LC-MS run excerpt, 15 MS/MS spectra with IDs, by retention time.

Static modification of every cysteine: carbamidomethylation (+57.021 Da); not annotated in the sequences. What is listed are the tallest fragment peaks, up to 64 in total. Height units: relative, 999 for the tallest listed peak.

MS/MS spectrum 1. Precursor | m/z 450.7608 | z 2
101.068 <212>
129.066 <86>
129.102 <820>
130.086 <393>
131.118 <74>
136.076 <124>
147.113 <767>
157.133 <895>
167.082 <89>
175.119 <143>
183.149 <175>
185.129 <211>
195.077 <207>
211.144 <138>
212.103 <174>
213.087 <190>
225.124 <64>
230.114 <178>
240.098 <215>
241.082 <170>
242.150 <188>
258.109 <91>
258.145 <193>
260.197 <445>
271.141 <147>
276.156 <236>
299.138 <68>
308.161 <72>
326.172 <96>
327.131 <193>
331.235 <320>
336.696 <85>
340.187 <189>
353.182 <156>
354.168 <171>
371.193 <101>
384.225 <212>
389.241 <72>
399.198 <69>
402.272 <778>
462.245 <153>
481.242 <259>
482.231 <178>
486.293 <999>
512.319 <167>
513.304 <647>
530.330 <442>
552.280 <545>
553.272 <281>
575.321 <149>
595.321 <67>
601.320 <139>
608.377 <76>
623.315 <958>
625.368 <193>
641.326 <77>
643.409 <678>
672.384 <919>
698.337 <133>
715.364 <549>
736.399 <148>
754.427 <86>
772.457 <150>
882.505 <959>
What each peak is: 147.113 [y1 +K], 260.197 [y2 +L], 331.235 [y3 +A], 402.272 [y4 +A], 530.330 [y5 +Q], 643.409 [y6 +L], 772.457 [y7 +E], 258.109 [b2 +QE], 371.193 [b3 +L], 641.326 [b6 +QAA], 129.102 [y1-H2O], 130.086 [y1-NH3], 513.304 [y5-NH3], 240.098 [b2-H2O], 241.082 [b2-NH3], 353.182 [b3-H2O], 354.168 [b3-NH3], 481.242 [b4-H2O], 552.280 [b5-H2O], 623.315 [b6-H2O], 736.399 [b7-H2O], 230.114 [a2], 242.150 [internal-LQ], 271.141 [internal-QAA], 384.225 [internal-LQAA]
Shortlist:
  QELQAALK 99%
Likely interfering peptide: ALNDPIEK/2 at m/z 450.25, with 185.129 [b2], 276.156 [y2], 389.241 [y3], 486.293 [y4], 601.320 [y5], 715.364 [y6]

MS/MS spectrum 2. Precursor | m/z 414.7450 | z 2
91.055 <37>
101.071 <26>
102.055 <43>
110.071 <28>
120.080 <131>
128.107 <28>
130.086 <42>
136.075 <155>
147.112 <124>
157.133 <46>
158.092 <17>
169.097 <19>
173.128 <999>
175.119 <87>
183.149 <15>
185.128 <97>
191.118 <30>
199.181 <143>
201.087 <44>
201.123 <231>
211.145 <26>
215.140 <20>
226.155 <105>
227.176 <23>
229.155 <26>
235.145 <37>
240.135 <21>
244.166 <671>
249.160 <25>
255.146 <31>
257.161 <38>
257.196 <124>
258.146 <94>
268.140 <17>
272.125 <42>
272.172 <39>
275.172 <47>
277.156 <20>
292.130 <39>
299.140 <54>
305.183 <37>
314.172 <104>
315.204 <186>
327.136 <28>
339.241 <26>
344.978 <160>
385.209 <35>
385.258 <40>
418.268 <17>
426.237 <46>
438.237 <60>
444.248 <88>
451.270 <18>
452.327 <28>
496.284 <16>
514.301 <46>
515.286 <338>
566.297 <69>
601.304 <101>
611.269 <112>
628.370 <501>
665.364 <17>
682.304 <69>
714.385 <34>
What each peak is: 147.112 [y1 +K], 244.166 [y2 +P], 315.204 [y3 +A], 444.248 [y4 +E], 515.286 [y5 +A], 258.146 [y5++], 628.370 [y6 +L], 201.123 [b2 +SL], 130.086 [y1-NH3], 226.155 [y2-H2O], 426.237 [y4-H2O], 496.284 [b5-H2O], 173.128 [a2], 157.133 [internal-LA-CO], 169.097 [internal-AP], 185.128 [internal-LA], 199.181 [internal-LL-CO], 201.087 [internal-AE], 227.176 [internal-LL], 272.125 [internal-AEA], 314.172 [internal-LAE], 385.209 [internal-LAEA], 102.055 [imm. E]
Shortlist:
  SLLAEAPK 99%

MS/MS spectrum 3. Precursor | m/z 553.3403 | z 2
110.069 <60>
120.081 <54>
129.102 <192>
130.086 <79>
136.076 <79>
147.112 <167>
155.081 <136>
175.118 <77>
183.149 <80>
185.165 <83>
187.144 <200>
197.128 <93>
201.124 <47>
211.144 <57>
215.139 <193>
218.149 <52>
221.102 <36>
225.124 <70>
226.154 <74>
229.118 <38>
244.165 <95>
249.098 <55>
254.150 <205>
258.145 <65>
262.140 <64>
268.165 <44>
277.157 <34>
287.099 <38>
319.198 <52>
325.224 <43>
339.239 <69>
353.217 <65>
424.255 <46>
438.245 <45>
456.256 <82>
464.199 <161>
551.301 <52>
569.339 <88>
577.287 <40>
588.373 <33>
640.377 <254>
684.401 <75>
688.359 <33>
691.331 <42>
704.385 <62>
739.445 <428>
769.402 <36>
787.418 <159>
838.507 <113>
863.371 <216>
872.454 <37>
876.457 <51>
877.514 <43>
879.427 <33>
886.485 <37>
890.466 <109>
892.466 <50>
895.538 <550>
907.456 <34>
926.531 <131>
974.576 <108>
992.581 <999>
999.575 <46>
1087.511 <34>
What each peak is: 147.112 [y1 +K], 218.149 [y2 +A], 319.198 [y3 +T], 456.256 [y4 +H], 569.339 [y5 +L], 640.377 [y6 +A], 739.445 [y7 +V], 838.507 [y8 +V], 895.538 [y9 +G], 992.581 [y10 +P], 211.144 [b2 +LP], 268.165 [b3 +G], 129.102 [y1-H2O], 130.086 [y1-NH3], 201.124 [y2-NH3], 438.245 [y4-H2O], 974.576 [y10-H2O], 183.149 [a2], 155.081 [internal-PG], 254.150 [internal-PGV], 353.217 [internal-PGVV], 424.255 [internal-PGVVA], 110.069 [imm. H]
Shortlist:
  LPGVVALHTAK 99%

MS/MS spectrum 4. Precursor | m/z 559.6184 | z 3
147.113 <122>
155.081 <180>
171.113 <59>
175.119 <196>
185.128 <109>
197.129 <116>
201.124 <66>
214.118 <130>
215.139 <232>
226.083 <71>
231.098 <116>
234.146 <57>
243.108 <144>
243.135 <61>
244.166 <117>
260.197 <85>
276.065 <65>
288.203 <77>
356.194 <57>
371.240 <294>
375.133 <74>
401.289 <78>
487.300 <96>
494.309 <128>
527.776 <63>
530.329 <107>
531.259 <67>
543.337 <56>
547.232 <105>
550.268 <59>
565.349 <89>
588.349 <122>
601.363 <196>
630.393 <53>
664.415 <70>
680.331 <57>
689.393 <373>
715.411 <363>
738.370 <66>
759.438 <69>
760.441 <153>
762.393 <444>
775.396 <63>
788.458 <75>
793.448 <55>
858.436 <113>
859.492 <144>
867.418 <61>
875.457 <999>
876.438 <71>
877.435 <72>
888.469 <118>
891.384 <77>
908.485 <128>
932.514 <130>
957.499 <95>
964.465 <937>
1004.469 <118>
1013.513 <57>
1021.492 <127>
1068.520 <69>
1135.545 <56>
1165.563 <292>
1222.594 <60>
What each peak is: 147.113 [y1 +K], 260.197 [y2 +L], 494.309 [y4 +PH], 565.349 [y5 +A], 664.415 [y6 +V], 793.448 [y7 +E], 908.485 [y8 +D], 1068.520 [y9 +C], 1165.563 [y10 +P], 1222.594 [y11 +G], 214.118 [b2 +NV]
Shortlist:
  NVVAAGPCDEVAPHLK 90%

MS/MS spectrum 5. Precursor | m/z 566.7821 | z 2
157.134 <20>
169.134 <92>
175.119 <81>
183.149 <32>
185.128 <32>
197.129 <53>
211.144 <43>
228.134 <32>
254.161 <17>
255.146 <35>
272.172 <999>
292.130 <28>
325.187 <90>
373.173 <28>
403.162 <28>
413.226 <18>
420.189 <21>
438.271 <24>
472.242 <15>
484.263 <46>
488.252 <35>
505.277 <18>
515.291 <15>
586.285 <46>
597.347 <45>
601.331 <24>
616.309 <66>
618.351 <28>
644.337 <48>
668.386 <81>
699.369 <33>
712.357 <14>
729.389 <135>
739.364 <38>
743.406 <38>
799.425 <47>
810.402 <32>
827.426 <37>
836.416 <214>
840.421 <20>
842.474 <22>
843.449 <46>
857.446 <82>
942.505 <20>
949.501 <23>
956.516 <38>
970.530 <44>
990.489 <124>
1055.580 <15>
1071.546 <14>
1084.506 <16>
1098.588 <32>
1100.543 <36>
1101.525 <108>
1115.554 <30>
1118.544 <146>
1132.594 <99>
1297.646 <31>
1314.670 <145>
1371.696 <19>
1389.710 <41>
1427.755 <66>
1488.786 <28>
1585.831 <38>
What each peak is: 175.119 [y1 +R], 413.226 [y3 +HT], 484.263 [y4 +A], 597.347 [y5 +L], 668.386 [y6 +A], 799.425 [y7 +M]
Shortlist:
  EGFMALAHTR 90%
Likely interfering peptide: IPVQYQINVEKDPR/3 at m/z 566.98, with 211.144 [b2], 272.172 [y2], 438.271 [b4], 515.291 [y4], 601.331 [b5], 644.337 [y5], 729.389 [b6], 743.406 [y6], 842.474 [b7], 857.446 [y7], 956.516 [b8], 970.530 [y8], 1098.588 [y9], 1389.710 [y11], 1427.755 [b12], 1488.786 [y12], 1585.831 [y13]

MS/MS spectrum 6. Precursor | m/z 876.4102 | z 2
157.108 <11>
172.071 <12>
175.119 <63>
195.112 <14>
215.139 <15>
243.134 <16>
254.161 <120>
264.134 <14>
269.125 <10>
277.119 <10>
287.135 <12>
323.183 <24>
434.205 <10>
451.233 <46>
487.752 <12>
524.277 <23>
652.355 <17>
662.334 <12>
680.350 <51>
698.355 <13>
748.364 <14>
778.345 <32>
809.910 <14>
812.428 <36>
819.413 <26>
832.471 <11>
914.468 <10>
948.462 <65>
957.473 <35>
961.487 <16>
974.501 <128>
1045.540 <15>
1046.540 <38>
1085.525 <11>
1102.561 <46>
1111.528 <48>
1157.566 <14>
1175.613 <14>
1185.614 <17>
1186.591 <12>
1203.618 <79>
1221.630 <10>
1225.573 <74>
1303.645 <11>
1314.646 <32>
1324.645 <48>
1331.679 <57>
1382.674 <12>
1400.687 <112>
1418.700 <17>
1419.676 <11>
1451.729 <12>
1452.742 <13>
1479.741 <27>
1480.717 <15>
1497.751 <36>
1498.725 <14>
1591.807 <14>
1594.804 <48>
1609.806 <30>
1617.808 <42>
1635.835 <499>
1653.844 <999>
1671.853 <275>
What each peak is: 175.119 [y1 +R], 778.345 [y7], 948.462 [y9 +GL], 1111.528 [y10 +Y], 1225.573 [y11 +N], 1324.645 [y12 +V], 172.071 [b2 +GN], 157.108 [y1-H2O], 287.135 [y2-NH3]
Shortlist:
  GNAGQVNYGLANSAMER 90%

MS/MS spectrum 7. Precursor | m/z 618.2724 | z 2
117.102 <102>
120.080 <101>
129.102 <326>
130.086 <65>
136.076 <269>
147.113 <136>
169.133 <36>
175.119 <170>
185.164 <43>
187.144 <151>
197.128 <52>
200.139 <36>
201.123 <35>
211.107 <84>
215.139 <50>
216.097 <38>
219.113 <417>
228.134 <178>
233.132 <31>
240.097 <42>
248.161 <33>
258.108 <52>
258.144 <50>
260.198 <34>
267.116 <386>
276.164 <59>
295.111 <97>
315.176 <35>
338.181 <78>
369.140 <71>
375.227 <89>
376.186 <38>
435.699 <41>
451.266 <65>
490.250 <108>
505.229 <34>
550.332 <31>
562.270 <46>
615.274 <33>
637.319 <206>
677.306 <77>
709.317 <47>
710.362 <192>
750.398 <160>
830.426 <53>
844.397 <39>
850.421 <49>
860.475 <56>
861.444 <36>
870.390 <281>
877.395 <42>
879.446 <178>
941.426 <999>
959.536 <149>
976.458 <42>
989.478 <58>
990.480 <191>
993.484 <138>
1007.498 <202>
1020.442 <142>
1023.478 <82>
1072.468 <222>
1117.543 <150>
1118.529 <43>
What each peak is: 175.119 [y1 +R], 338.181 [y2 +Y], 451.266 [y3 +L], 550.332 [y4 +V], 710.362 [y5 +C], 870.390 [y6 +C], 435.699 [y6++], 941.426 [y7 +A], 1072.468 [y8 +M], 295.111 [b2 +YM], 267.116 [a2], 136.076 [imm. Y]
Shortlist:
  YMACCVLYR 99%
Likely interfering peptide: VQQEIFDVEK/2 at m/z 617.82, with 147.113 [y1], 228.134 [b2], 490.250 [y4], 637.319 [y5], 750.398 [y6], 879.446 [y7], 1007.498 [y8]

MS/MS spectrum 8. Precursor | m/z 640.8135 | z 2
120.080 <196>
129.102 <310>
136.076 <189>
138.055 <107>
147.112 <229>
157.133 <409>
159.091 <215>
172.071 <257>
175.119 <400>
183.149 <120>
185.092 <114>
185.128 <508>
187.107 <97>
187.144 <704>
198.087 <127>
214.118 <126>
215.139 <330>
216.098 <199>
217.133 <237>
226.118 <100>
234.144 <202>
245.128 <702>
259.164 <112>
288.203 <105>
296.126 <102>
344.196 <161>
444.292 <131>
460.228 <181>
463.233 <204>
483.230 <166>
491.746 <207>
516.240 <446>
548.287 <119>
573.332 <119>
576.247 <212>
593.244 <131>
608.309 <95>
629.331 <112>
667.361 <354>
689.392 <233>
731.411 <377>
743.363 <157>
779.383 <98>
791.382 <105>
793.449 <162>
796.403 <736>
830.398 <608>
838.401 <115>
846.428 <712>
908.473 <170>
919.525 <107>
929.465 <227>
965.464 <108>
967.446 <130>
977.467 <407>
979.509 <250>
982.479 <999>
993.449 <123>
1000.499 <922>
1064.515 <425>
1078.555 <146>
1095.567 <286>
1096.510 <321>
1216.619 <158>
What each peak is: 147.112 [y1 +K], 463.233 [y4 +CGV], 838.401 [y7 +EFV], 967.446 [y8 +E], 1096.510 [y9 +E], 185.128 [b2 +AI], 129.102 [y1-H2O], 157.133 [a2], 120.080 [imm. F]
Shortlist:
  AIEEEFVCGVK 90%
Likely interfering peptide: GNMFSNLPEDR/2 at m/z 640.29, with 172.071 [b2], 175.119 [y1], 516.240 [y4], 743.363 [y6], 830.398 [y7], 977.467 [y8]

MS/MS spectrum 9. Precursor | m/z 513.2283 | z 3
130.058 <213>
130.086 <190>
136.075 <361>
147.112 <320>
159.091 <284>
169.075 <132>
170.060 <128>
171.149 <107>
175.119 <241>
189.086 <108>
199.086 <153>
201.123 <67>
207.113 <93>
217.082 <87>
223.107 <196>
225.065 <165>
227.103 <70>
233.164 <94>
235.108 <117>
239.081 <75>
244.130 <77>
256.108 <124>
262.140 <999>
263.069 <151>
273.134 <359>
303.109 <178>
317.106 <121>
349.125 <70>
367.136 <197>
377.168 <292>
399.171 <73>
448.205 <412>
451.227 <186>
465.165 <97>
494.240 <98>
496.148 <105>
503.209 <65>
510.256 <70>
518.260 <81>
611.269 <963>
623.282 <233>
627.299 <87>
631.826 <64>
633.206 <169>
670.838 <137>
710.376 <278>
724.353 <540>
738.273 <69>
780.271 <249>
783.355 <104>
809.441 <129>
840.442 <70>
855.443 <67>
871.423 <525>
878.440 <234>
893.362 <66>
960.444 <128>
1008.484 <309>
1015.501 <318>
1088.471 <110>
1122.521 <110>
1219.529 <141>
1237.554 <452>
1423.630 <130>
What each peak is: 147.112 [y1 +K], 262.140 [y2 +D], 377.168 [y3 +D], 189.086 [y3++], 448.205 [y4 +A], 611.269 [y5 +Y], 724.353 [y6 +I], 871.423 [y7 +F], 1008.484 [y8 +H], 1122.521 [y9 +N], 1237.554 [y10 +D], 1423.630 [y11 +W], 130.086 [y1-NH3], 244.130 [y2-H2O], 1219.529 [y10-H2O], 273.134 [a2], 207.113 [internal-YA-CO], 235.108 [internal-YA], 367.136 [internal-DNH], 465.165 [internal-YADD], 136.075 [imm. Y], 159.091 [imm. W]
Shortlist:
  NWDNHFIYADDK 99%

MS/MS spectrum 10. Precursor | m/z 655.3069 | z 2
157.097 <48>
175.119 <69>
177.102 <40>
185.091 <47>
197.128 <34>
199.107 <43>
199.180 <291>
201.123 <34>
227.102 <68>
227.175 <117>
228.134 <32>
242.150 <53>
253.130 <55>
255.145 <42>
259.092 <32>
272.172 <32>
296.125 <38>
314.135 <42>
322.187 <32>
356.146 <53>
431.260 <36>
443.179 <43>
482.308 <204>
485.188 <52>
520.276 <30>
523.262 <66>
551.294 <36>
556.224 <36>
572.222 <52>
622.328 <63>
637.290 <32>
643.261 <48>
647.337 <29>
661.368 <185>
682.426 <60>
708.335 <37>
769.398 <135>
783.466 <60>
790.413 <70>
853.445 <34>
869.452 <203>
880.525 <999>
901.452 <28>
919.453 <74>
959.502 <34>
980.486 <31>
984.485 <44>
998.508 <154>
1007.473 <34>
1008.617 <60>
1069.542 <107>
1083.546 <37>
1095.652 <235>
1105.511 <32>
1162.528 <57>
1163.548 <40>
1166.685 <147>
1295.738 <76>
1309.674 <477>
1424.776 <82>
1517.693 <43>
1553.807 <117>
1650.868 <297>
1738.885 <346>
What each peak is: 175.119 [y1 +R], 322.187 [y2 +F], 661.368 [y5 +PIE], 790.413 [y6 +E], 919.453 [y7 +E], 1105.511 [y9 +GE], 1162.528 [y10 +G], 901.452 [y7-H2O], 177.102 [a2]
Shortlist:
  FGGEEEPIEFR 90%

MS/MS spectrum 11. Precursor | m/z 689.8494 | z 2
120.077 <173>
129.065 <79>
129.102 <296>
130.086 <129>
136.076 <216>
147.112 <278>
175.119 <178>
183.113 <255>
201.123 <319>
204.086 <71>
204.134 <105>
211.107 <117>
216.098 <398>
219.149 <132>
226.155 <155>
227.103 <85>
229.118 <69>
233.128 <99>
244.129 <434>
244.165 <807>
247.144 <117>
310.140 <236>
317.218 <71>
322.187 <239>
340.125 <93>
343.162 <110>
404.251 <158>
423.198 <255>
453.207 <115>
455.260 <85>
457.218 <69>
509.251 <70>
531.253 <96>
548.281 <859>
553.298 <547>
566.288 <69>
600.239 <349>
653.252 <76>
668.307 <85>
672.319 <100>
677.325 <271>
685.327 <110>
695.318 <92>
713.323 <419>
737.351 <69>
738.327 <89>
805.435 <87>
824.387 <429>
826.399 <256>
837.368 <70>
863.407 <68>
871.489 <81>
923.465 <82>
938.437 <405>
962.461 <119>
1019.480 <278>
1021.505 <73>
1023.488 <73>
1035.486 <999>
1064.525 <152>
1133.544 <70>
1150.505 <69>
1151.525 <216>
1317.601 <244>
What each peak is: 147.112 [y1 +K], 204.134 [y2 +G], 317.218 [y3 +L], 404.251 [y4 +S], 1064.525 [y10], 216.098 [b2 +TN], 129.102 [y1-H2O], 130.086 [y1-NH3]
Shortlist:
  TNVEESMALSLGK 90%

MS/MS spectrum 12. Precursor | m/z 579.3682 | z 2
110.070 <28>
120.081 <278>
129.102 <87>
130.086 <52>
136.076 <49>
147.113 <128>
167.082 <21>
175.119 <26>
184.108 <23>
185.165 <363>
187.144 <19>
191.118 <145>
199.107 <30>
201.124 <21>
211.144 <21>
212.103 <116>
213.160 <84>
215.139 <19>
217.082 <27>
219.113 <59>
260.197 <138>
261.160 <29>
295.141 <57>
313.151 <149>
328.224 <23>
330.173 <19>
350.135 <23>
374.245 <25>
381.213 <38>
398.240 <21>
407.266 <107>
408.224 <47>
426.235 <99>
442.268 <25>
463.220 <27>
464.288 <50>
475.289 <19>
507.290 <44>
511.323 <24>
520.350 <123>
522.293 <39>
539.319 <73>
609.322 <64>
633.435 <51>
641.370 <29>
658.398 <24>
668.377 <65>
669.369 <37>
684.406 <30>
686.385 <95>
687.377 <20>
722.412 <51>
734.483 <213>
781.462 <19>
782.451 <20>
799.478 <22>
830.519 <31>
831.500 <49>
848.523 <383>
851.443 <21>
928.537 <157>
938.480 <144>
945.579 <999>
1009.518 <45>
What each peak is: 147.113 [y1 +K], 260.197 [y2 +L], 407.266 [y3 +F], 520.350 [y4 +L], 633.435 [y5 +I], 734.483 [y6 +T], 848.523 [y7 +N], 945.579 [y8 +P], 213.160 [b2 +VL], 129.102 [y1-H2O], 130.086 [y1-NH3], 830.519 [y7-H2O], 831.500 [y7-NH3], 464.288 [y8-H2O++], 507.290 [b5-H2O], 185.165 [a2], 184.108 [internal-PN-CO], 187.144 [internal-TI-CO], 211.144 [internal-LP], 212.103 [internal-PN], 215.139 [internal-TI], 261.160 [internal-LF], 295.141 [internal-PNT-H2O], 313.151 [internal-PNT], 328.224 [internal-TIL], 374.245 [internal-ILF], 426.235 [internal-LPNT], 442.268 [internal-NTIL], 475.289 [internal-TILF], 539.319 [internal-PNTIL], 686.385 [internal-PNTILF], 120.081 [imm. F]
Shortlist:
  VLPNTILFLK 99%

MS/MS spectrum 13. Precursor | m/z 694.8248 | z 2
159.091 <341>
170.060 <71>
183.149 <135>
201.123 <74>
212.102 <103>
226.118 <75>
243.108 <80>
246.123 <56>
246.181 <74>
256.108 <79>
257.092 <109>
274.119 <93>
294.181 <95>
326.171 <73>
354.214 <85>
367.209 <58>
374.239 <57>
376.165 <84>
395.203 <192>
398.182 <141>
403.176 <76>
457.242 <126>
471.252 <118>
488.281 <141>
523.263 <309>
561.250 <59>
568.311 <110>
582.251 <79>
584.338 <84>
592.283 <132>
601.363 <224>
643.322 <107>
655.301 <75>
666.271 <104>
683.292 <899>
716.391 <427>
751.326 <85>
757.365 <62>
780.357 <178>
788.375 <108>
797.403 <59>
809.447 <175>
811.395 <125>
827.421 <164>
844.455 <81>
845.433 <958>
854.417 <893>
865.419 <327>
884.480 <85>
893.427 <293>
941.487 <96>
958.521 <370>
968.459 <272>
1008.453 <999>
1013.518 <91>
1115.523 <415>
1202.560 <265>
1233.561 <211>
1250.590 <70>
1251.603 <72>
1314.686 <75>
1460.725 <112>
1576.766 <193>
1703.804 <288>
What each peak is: 294.181 [y2 +FK], 457.242 [y3 +Y], 643.322 [y4 +W], 757.365 [y5 +N], 854.417 [y6 +P], 968.459 [y7 +N], 1115.523 [y8 +F], 1202.560 [y9 +S], 274.119 [b2 +WS], 256.108 [b2-H2O], 403.176 [b3-H2O], 246.123 [a2], 398.182 [internal-PNW], 159.091 [imm. W]
Shortlist:
  WSFNPNWYFK 99%
Likely interfering peptide: SGLHQCPIDPQKVDQLLEDLNQVK/4 at m/z 694.36, with 246.181 [y2], 374.239 [y3], 395.203 [b4], 488.281 [y4], 523.263 [b5], 601.363 [y5], 683.292 [b6], 716.391 [y6], 845.433 [y7], 893.427 [b8], 958.521 [y8], 1008.453 [b9], 1233.561 [b11], 1314.686 [y11], 1460.725 [b13], 1703.804 [b15]

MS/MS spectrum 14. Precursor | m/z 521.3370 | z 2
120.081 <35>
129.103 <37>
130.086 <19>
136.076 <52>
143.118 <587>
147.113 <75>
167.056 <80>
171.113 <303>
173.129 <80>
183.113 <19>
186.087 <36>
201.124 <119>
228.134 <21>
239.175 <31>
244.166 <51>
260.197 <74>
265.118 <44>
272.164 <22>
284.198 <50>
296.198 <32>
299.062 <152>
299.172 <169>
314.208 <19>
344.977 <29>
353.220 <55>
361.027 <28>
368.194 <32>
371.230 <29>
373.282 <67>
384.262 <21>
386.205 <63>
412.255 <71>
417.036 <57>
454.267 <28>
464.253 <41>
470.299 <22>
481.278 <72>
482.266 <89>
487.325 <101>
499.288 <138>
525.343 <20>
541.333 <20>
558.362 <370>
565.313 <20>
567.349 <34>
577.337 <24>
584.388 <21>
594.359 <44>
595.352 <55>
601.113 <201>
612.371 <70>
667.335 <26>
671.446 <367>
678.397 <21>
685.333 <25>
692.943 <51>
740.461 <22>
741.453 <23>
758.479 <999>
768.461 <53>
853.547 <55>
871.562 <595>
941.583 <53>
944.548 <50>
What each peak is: 147.113 [y1 +K], 260.197 [y2 +L], 373.282 [y3 +L], 487.325 [y4 +N], 558.362 [y5 +A], 671.446 [y6 +I], 758.479 [y7 +S], 871.562 [y8 +L], 171.113 [b2 +GI], 284.198 [b3 +L], 371.230 [b4 +S], 129.103 [y1-H2O], 130.086 [y1-NH3], 470.299 [y4-NH3], 541.333 [y5-NH3], 740.461 [y7-H2O], 741.453 [y7-NH3], 853.547 [y8-H2O], 353.220 [b4-H2O], 143.118 [a2], 173.129 [internal-LS-CO], 183.113 [internal-LS-H2O], 186.087 [internal-AN], 201.124 [internal-LS], 228.134 [internal-NL], 296.198 [internal-ILS-H2O], 299.172 [internal-IAN], 314.208 [internal-ILS], 386.205 [internal-SIAN], 412.255 [internal-IANL]
Shortlist:
  GILSIANLLK 99%

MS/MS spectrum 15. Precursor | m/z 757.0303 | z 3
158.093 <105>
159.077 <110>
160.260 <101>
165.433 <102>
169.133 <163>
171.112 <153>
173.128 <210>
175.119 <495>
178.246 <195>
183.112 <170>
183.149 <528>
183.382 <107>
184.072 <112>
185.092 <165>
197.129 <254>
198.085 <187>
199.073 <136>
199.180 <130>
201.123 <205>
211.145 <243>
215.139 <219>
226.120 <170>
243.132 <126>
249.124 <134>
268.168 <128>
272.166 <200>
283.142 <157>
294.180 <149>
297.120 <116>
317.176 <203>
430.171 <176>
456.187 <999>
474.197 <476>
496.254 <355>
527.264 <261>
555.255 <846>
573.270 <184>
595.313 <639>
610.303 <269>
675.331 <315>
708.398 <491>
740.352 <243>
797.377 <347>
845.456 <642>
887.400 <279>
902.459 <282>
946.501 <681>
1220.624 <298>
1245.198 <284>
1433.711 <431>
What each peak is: 175.119 [y1 +R], 496.254 [y4 +FSS], 595.313 [y5 +V], 708.398 [y6 +L], 845.456 [y7 +H], 946.501 [y8 +T], 610.303 [y10++ +CI], 1433.711 [y12 +VD], 797.377 [y13++ +C], 887.400 [b15++], 158.093 [y1-NH3]
Shortlist:
  YSPLTNCVDCITHLVFSSR 90%

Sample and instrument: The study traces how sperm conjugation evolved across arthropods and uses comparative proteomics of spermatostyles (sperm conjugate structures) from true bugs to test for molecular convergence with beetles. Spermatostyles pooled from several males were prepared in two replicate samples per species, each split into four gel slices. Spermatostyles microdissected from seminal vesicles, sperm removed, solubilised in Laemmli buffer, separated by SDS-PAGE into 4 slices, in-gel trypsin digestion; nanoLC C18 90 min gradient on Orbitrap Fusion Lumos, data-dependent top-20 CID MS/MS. Sample conditions: organism: Cuerna striata; material: spermatostyles (pooled from several males); extract: SDS-PAGE gel slice, in-gel tryptic digest; fraction: gel slice 2. Digestion protease: trypsin. The data come from Orbitrap Fusion Lumos.